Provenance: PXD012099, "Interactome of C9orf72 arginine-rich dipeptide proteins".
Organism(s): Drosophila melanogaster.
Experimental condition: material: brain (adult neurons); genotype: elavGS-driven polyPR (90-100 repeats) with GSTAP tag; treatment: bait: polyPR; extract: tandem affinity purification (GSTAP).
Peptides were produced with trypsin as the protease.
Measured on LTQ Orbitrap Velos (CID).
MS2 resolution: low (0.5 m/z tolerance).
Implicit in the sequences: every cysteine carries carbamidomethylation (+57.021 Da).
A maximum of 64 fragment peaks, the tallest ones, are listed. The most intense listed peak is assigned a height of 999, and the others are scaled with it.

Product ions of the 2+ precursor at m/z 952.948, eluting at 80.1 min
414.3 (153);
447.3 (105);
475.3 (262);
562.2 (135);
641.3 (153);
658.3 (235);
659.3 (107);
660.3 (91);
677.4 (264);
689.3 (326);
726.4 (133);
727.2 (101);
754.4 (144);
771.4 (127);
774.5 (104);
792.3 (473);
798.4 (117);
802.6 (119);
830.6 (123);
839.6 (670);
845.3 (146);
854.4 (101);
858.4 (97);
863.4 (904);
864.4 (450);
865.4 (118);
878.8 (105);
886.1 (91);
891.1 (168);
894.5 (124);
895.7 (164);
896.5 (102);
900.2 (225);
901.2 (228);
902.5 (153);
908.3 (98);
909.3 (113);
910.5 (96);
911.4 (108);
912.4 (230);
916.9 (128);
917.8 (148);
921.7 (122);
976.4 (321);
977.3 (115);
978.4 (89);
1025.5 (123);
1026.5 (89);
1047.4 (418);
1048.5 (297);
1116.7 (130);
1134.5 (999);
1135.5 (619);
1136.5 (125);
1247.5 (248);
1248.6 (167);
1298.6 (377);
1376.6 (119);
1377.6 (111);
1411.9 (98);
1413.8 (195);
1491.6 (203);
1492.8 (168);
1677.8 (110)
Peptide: NLWDEISAIADDDKDGK [99%]
Modifications: none
Calculated mass: 1903.8800 Da
Explained intensity: 67%
Cleavages seen: 12 of 16
Protein: GH15296p (Scp1, Q8MSI2)
Location: 60-76
Matched peaks:
- b(3), 414.3
- y(4), 447.3
- y(5), 562.2
- b(5)-NH3, 641.3
- b(5), 658.3
- b(5) M+1, 659.3
- y(6), 677.4
- y(13)^2, 689.3
- b(6)-NH3, 754.4
- b(6), 771.4
- y(7), 792.3
- y(15)^2, 839.6
- y(8)-H2O, 845.3
- b(7), 858.4
- y(8), 863.4
- y(8) M+1, 864.4
- b(8)-H2O, 911.4
- b(8)-NH3, 912.4
- y(9), 976.4
- y(9) M+1, 977.3
- b(9)-NH3, 1025.5
- b(9)-NH3 M+1, 1026.5
- y(10), 1047.4
- y(10) M+1, 1048.5
- y(11), 1134.5
- y(11) M+1, 1135.5
- y(12), 1247.5
- y(12) M+1, 1248.6
- y(13), 1376.6
- y(13) M+1, 1377.6
- y(14), 1491.6
- y(14) M+1, 1492.8
- y(15), 1677.8